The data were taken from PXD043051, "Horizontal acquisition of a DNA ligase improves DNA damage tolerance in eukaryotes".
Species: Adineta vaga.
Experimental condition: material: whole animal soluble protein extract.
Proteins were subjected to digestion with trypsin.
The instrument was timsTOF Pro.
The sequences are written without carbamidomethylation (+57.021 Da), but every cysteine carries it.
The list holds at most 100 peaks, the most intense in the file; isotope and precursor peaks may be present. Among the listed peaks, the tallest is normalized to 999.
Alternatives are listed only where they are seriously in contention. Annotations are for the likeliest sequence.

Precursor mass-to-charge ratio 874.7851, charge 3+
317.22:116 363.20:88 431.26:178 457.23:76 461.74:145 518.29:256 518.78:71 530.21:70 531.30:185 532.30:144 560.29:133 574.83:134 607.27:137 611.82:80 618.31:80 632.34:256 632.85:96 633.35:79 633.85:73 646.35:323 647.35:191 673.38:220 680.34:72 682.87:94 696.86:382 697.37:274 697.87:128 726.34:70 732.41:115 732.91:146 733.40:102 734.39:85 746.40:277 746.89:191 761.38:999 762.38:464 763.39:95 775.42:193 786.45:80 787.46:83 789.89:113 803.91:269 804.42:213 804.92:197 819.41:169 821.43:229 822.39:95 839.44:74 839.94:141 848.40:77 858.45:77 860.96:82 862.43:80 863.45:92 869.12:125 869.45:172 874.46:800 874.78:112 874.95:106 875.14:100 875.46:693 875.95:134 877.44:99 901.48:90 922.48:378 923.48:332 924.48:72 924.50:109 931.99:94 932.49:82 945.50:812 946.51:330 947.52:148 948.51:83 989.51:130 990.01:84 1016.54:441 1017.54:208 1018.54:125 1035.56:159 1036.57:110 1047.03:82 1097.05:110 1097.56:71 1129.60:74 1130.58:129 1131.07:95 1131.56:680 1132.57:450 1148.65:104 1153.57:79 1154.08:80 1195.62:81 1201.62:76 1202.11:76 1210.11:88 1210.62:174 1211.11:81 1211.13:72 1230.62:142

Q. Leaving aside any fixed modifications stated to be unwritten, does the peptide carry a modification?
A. No.

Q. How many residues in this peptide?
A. Residue count: 24.

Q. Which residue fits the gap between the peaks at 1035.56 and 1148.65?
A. A residue mass of 113.08, that of leucine or isoleucine (L/I), matches the observed gap of 113.09.

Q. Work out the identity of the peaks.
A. 317.22 -> y(3)+, 363.20 -> b(3)+, 431.26 -> y(4)+, 457.23 -> int(LDEV), 461.74 -> b(8)++, 518.29 -> b(9)++, 531.30 -> b(5)+, 560.29 -> int(PAPFF), 574.83 -> b(10)++, 632.34 -> b(11)++, 646.35 -> y(6)+, 680.34 -> y(13)++, 696.86 -> b(12)++, 697.37 -> b(12)++ isotope, 697.87 -> b(12)++ 2nd isotope, 733.40 -> int(PFFLLD), 746.40 -> b(13)++, 761.38 -> y(7)+, 762.38 -> y(7)+ isotope, 763.39 -> y(7)+ 2nd isotope, 775.42 -> b(7)+, 803.91 -> b(14)++, 804.42 -> b(14)++ isotope, 804.92 -> b(14)++ 2nd isotope, 839.44 -> b(15)++, 839.94 -> b(15)++ isotope, 869.12 -> p-NH3+++, 869.45 -> p-NH3+++ isotope, 874.78 -> p+++, 922.48 -> b(8)+, 923.48 -> b(8)+ isotope, 945.50 -> y(9)+, 946.51 -> y(9)+ isotope, 947.52 -> y(9)+ 2nd isotope, 1016.54 -> y(10)+, 1017.54 -> y(10)+ isotope, 1018.54 -> y(10)+ 2nd isotope, 1035.56 -> b(9)+, 1036.57 -> b(9)+ isotope, 1130.58 -> y(21)++, 1131.56 -> y(11)+, 1132.57 -> y(11)+ isotope, 1148.65 -> b(10)+, 1153.57 -> b(21)++, 1154.08 -> b(21)++ isotope, 1201.62 -> b(22)-NH3++, 1202.11 -> b(22)-NH3++ isotope, 1210.11 -> b(22)++, 1210.62 -> b(22)++ isotope, 1211.13 -> b(22)++ 2nd isotope, 1230.62 -> y(12)+

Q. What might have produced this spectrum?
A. SFKPAPFFLLDEVDAALDNTNIGK - secure

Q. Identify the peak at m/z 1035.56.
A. m/z 1035.56 corresponds to b(9)+, i.e. the first 9 residues (SFKPAPFFL), charge 1+.

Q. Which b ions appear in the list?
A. b3, b5, b7, b8, b9, b10, b11, b12, b13, b14, b15, b21 and b22.